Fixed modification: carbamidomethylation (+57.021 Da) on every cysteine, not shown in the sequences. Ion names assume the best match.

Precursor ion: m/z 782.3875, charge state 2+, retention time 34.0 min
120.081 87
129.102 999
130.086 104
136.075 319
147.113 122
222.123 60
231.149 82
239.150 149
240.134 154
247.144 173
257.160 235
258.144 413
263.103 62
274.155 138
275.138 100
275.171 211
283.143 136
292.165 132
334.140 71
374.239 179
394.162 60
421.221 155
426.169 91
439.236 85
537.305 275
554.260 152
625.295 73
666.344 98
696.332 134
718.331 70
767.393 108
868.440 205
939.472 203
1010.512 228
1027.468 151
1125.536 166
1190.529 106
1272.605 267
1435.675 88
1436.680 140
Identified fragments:
- 147.11: y1 +K
- 275.17: y2 +Q
- 374.24: y3 +V
- 537.31: y4 +Y
- 666.34: y5 +E
- 767.39: y6 +T
- 868.44: y7 +T
- 939.47: y8 +A
- 1010.51: y9 +A
- 1125.54: y10 +D
- 1272.61: y11 +F
- 1435.68: y12 +Y
- 718.33: y12^2+
- 292.17: b2 +KY
- 439.24: b3 +F
- 554.26: b4 +D
- 625.30: b5 +A
- 696.33: b6 +A
- 1027.47: b9 +TTE
- 1190.53: b10 +Y
- 129.10: y1-H2O
- 130.09: y1-NH3
- 257.16: y2-H2O
- 258.14: y2-NH3
- 274.16: b2-H2O
- 275.14: b2-NH3
- 421.22: b3-H2O
- 263.10: internal FD
- 334.14: internal FDA
- 394.16: internal TEY
- 120.08: immonium F
- 136.08: immonium Y
- 1436.68: y12 iso1
Sequence: KYFDAATTEYVQK [almost certain]
Modifications: none; Chemical formula: C72H106N16O23; Error: -0.8 ppm; Share of listed intensity explained: 88%; From protein: Fructose-1,6-bisphosphatase isozyme 2 (FBP2, O00757); Position in protein: 218-230; Neutral mass: 1562.760 Da; Order not fixed by the main ion series: none

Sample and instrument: The sample is from Homo sapiens. Dissociation method: HCD.